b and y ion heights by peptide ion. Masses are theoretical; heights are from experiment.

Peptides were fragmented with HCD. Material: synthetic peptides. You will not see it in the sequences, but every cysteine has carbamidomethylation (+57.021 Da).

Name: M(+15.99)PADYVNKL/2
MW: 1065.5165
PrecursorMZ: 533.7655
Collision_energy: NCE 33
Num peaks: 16
132.102 205 y1
245.095 717 b2
260.197 999 y2
316.133 435 b3
374.240 897 y3
431.159 359 b4
460.248 640 y8^2
468.218 102 b8^2
473.308 615 y4
594.223 692 b5
636.372 435 y5
693.291 461 b6
751.398 512 y6
807.334 154 b7
822.436 538 y7
919.488 512 y8

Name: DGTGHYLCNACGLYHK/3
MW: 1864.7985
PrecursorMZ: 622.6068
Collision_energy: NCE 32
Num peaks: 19
147.113 230 y1
284.172 529 y2
309.174 120 y5^2
389.189 300 y6^2
424.708 130 y7^2
447.235 350 y3
468.184 150 b5
509.706 100 b9^2
545.225 200 b10^2
560.319 140 y4
617.341 999 y5
631.247 460 b6
744.331 569 b7
768.348 110 y12^2
777.371 949 y6
848.408 490 y7
904.362 340 b8
962.451 170 y8
1089.442 210 b10

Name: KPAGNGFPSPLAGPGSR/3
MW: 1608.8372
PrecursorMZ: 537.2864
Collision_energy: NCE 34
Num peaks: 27
175.119 150 y1
208.616 70 y4^2
226.155 60 b2
237.127 30 y5^2
262.151 20 y2
263.143 20 b6^2
297.192 20 b3
319.172 40 y3
336.677 20 b7^2
354.214 20 b4
377.714 310 y8^2
385.203 50 b8^2
416.225 250 y4
428.719 30 b9^2
473.247 579 y5
477.246 60 b10^2
525.278 170 b6
544.284 999 y6
657.368 310 y7
672.346 589 b7
718.370 60 b16^2
754.421 619 y8
769.399 40 b8
841.453 100 y9
856.431 280 b9
938.505 120 y10
1066.568 20 b11

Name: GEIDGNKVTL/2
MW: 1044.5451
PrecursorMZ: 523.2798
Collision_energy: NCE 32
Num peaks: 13
132.102 480 y1
187.071 999 b2
233.150 799 y2
300.155 130 b3
430.248 120 y8^2
460.313 130 y4
586.247 100 b6
631.377 480 y6
714.342 150 b7
746.404 999 y7
813.410 609 b8
859.488 300 y8
914.458 190 b9

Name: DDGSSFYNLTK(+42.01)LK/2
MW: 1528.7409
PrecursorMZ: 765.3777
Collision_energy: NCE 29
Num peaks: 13
147.113 280 y1
231.061 240 b2
260.197 90 y2
288.083 110 b3
375.115 100 b4
430.302 140 y3
531.350 340 y4
644.434 250 y5
758.477 679 y6
921.540 999 y7
1068.609 679 y8
1155.641 609 y9
1242.673 110 y10

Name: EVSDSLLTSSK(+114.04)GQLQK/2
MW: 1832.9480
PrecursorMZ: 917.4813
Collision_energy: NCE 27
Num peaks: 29
147.113 60 y1
229.118 50 b2
275.171 80 y2
316.150 30 b3
388.255 90 y3
431.177 50 b4
518.209 80 b5
573.336 200 y5
602.338 10 y10^2
631.293 160 b6
658.880 20 y11^2
702.396 70 y12^2
744.377 110 b7
759.910 50 y13^2
803.426 190 y14^2
815.473 110 y6
845.425 70 b8
852.960 20 y15^2
902.505 230 y7
989.537 519 y8
1090.585 999 y9
1203.669 609 y10
1261.627 20 b11
1316.753 140 y11
1403.785 90 y12
1446.707 20 b13
1518.812 40 y13
1559.791 20 b14
1605.844 50 y14

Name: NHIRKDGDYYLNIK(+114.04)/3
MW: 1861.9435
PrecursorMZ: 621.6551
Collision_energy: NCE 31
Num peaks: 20
252.109 320 b2
261.156 969 y1
365.193 80 b3
374.240 300 y2
382.719 40 y5^2
468.736 110 b8^2
488.283 50 y3
521.294 30 b4
550.275 120 y8^2
631.799 380 b10^2
688.341 490 b11^2
745.363 999 b12^2
764.416 40 b6
801.905 390 b13^2
806.428 40 y12^2
874.958 140 y13^2
936.465 60 b8
1099.528 30 b9
1262.591 30 b10
1375.675 20 b11

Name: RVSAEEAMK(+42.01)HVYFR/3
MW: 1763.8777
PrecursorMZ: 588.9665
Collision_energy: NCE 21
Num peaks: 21
175.119 230 y1
322.187 250 y2
361.193 450 y5^2
372.188 70 b7^2
446.245 260 y6^2
485.251 749 y3
511.766 330 y7^2
522.761 220 b9^2
543.289 250 b5
547.284 609 y8^2
584.319 999 y4
591.290 829 b10^2
611.805 230 y9^2
640.824 759 b11^2
672.331 410 b6
721.378 919 y5
743.368 280 b7
755.361 100 y12^2
795.890 80 b13^2
874.409 320 b8
1044.514 290 b9

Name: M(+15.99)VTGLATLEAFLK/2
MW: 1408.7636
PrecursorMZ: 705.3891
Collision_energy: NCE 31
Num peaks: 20
147.113 70 y1
247.111 749 b2
260.197 90 y2
348.159 340 b3
405.180 130 b4
407.265 100 y3
478.302 170 y4
518.264 90 b5
589.301 50 b6
607.345 140 y5
690.349 30 b7
720.429 110 y6
803.433 30 b8
821.477 300 y7
892.514 619 y8
1003.513 10 b10
1005.598 140 y9
1062.619 509 y10
1163.667 999 y11
1262.735 60 y12

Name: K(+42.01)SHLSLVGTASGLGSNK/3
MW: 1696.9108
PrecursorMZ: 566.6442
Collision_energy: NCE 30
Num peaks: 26
131.081 70 y2^2
147.113 230 y1
258.145 60 b2
261.156 110 y2
298.164 30 b5^2
348.188 80 y3
354.706 60 b6^2
395.204 50 b3
404.240 70 b7^2
405.209 410 y4
417.719 20 y9^2
432.751 70 b8^2
483.274 70 b9^2
508.288 90 b4
518.293 160 y5
575.315 589 y6
595.320 210 b5
662.347 999 y7
708.404 689 b6
719.388 30 b15^2
733.384 430 y8
807.472 350 b7
834.432 130 y9
864.494 250 b8
891.453 370 y10
965.541 30 b9

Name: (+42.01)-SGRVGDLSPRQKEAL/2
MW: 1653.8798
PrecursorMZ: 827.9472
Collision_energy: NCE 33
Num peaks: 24
132.102 20 y1
343.172 190 b3
442.241 30 b4
460.277 40 y4
499.262 20 b5
521.306 20 y9^2
534.283 80 b10^2
588.335 20 y5
598.313 30 b11^2
607.330 40 y11^2
614.289 999 b6
656.865 10 y12^2
662.360 50 b12^2
726.881 120 b13^2
727.373 240 b7
762.400 60 b14^2
814.405 170 b8
841.489 110 y7
928.521 120 y8
1041.605 480 y9
1067.559 20 b10
1156.632 20 y10
1213.654 80 y11
1312.722 60 y12

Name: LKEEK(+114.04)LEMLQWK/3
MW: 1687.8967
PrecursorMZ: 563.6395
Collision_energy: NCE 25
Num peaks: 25
147.113 160 y1
242.186 210 b2
287.671 60 y4^2
333.192 330 y2
353.191 70 y5^2
371.229 80 b3
371.708 140 b5^2
428.250 300 b6^2
461.251 270 y3
474.255 90 y7^2
492.772 480 b7^2
500.271 140 b4
558.292 340 b8^2
574.335 490 y4
595.324 110 y8^2
614.834 60 b9^2
678.863 110 b10^2
705.375 999 y5
724.366 190 y10^2
742.409 260 b5
788.414 310 y11^2
834.418 729 y6
855.493 220 b6
947.502 220 y7
984.536 100 b7

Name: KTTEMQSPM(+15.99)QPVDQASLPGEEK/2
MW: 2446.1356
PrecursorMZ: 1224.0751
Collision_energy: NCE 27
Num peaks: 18
276.155 50 y2
559.272 999 y5
672.356 100 y6
719.339 110 b6
759.388 100 y7
806.371 210 b7
830.425 60 y8
903.424 30 b8
958.484 130 y9
1050.459 30 b9
1073.511 80 y10
1178.518 120 b10
1269.632 180 y12
1374.639 60 b12
1489.666 110 b13
1641.779 150 y15
1728.811 50 y16
1888.878 160 b17

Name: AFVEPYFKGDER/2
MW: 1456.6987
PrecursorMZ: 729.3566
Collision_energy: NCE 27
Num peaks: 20
175.119 70 y1
219.113 430 b2
304.162 480 y2
318.181 270 b3
376.190 30 y6^2
447.224 80 b4
457.722 10 y7^2
476.210 70 y4
506.248 509 y8^2
570.770 100 y9^2
604.305 50 y5
620.304 180 y10^2
693.838 60 y11^2
707.340 40 b6
751.373 90 y6
914.437 70 y7
1011.489 999 y8
1140.532 250 y9
1154.552 190 b10
1239.600 140 y10